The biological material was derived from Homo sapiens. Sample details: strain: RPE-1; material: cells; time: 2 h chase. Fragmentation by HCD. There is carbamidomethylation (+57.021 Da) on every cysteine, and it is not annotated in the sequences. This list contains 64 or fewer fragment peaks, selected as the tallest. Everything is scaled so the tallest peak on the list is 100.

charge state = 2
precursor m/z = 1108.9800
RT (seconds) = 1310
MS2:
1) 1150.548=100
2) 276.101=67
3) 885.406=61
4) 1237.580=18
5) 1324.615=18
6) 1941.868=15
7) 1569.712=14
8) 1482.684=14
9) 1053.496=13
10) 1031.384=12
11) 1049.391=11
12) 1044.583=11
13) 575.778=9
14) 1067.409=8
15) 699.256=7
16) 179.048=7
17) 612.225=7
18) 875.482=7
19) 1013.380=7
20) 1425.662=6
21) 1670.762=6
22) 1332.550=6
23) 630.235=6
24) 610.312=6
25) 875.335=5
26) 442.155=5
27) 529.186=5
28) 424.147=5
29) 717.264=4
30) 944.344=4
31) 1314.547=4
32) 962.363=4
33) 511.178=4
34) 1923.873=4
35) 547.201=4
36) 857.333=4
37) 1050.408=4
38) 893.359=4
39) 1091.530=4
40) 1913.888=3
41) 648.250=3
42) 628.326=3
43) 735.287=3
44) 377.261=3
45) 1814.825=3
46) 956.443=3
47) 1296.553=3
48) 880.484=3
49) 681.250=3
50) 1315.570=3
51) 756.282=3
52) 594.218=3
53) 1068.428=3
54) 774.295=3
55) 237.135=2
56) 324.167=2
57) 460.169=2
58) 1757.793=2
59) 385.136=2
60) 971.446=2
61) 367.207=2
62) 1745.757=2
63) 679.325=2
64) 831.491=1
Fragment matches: 179.048 (y1), 276.101 (y2), 385.136 (b4-H2O), 442.155 (b5-H2O), 460.169 (b5), 529.186 (b6-H2O), 547.201 (b6), 610.312 (PCRPV internal), 628.326 (y5), 630.235 (b7-H2O), 648.250 (b7), 717.264 (b8-H2O), 735.287 (b8), 774.295 (b9-H2O), 875.335 (b10-H2O), 885.406 (y7), 893.359 (b10), 956.443 (y8), 962.363 (b11-H2O), 971.446 (b20^2), 1049.391 (b12-H2O), 1053.496 (y9), 1067.409 (b12), 1150.548 (y10), 1237.580 (y11), 1314.547 (b15-H2O), 1324.615 (y12), 1332.550 (b15), 1425.662 (y13), 1482.684 (y14), 1569.712 (y15), 1670.762 (y16), 1745.757 (b18), 1757.793 (y17), 1814.825 (y18), 1923.873 (b20-H2O), 1941.868 (b20)
Interpretation: EGDTGSTSGTSSPPAPCRPVPC
Certainty: 0.99
Mass error: -0.9 ppm
Taxon: Homo sapiens
Order not shown by the fragments: E1-T4, P16-C17, P19-V20